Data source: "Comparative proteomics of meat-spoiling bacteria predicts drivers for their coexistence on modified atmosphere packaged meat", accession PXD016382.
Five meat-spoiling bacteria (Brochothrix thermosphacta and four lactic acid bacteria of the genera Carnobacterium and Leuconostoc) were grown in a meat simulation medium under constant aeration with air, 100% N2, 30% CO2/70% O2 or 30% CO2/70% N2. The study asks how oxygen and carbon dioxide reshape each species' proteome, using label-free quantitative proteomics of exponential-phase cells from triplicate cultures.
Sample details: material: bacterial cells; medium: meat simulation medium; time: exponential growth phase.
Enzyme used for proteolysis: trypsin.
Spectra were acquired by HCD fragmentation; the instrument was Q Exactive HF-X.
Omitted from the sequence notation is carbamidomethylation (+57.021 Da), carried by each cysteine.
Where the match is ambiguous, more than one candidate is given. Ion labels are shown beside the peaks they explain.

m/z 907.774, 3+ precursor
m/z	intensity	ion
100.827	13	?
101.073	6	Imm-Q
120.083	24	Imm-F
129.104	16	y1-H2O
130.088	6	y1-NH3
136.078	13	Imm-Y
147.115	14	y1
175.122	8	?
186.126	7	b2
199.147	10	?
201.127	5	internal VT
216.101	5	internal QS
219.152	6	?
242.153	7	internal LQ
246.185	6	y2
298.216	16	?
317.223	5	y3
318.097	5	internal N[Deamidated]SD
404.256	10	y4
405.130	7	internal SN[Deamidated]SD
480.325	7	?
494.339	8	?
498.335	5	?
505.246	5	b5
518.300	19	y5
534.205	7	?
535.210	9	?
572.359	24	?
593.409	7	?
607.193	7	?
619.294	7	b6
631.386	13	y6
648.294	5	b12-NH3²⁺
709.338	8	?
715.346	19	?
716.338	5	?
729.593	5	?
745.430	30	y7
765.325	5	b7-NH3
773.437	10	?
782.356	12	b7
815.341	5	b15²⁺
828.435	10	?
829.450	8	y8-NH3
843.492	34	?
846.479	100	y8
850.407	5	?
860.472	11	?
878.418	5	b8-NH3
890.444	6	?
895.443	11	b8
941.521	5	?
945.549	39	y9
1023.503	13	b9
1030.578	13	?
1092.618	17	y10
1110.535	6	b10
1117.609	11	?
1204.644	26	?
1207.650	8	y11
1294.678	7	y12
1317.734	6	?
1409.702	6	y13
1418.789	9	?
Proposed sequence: GKDGFNYLQSN[Deamidated]SDSDFVTNLNSAVK (0.75); else GKDGFNYLQSNSDSDFVTNLNSAVK at M+1 (0.20)
Either deamidation, or the instrument picked a heavier isotope.
Neutral mass: 2720.300 Da